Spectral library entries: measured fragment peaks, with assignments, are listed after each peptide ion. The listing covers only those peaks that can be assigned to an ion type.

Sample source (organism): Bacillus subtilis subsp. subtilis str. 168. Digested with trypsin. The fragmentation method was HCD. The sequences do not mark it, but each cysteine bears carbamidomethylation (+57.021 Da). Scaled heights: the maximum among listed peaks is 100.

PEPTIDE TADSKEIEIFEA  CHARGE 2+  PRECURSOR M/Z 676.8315
102.055	18 imm E
120.080	100 imm F
145.097	23 a2
155.081	10 b2-H2O
173.091	12 b2
201.086	52 y2-H2O
215.138	8 internal EI-CO
216.133	4 internal SK
219.097	6 y2
240.133	3 internal KE-H2O
243.132	9 internal EI
249.123	20 internal FE-CO
258.144	5 internal KE
277.117	28 internal FE
288.117	9 b3
366.167	4 y3
372.177	4 internal EIE
503.243	4 b5
632.285	12 b6
727.360	5 b7-H2O
745.369	12 b7
856.403	7 b8-H2O
874.411	28 b8
987.495	19 b9
1134.555	4 b10
Certainty: high

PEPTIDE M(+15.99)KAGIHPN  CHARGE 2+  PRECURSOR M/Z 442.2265
110.071	48 imm H
133.061	12 y1
212.139	22 b2-CH4SO
213.087	15 y2-NH3
230.113	100 y2
235.118	3 internal HP
276.135	4 b2
283.175	10 b3-CH4SO
308.170	10 internal GIH
327.672	3 b6++
367.170	5 y3
379.209	29 internal AGIH
410.226	4 prec-CH4SO++
517.284	5 b5
537.276	5 y5
590.337	20 b6-CH4SO
608.312	31 y6
654.339	13 b6
Certainty: high

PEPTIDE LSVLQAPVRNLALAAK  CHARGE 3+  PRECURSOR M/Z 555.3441
101.071	16 imm Q
129.102	100 y1-H2O
130.086	20 y1-NH3
147.112	24 y1
173.128	25 a2
183.113	12 b2-H2O
200.139	10 y2-H2O
201.123	39 b2
218.149	24 y2
282.181	12 b3-H2O
289.186	13 y3
327.202	9 internal ALAA
626.380	8 y12++
626.881	9 y12++ M+1
682.923	9 y13++
683.427	10 y13++ M+1
775.972	8 y15++
776.480	9 y15++ M+1
Certainty: high

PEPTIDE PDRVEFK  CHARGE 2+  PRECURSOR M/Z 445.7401
102.055	15 imm E
112.087	3 imm R-NH3
120.081	62 imm F
129.102	100 y1-H2O
129.112	3 imm R
130.086	34 y1-NH3
147.112	25 y1
185.091	6 a2
213.087	4 b2
294.181	13 y2
352.160	6 b3-NH3
369.186	10 b3
451.231	3 b4-NH3
468.258	10 b4
569.302	14 a5
597.297	39 b5
716.369	12 a6
744.359	9 b6
776.399	3 y6-NH3
793.414	4 y6
Certainty: high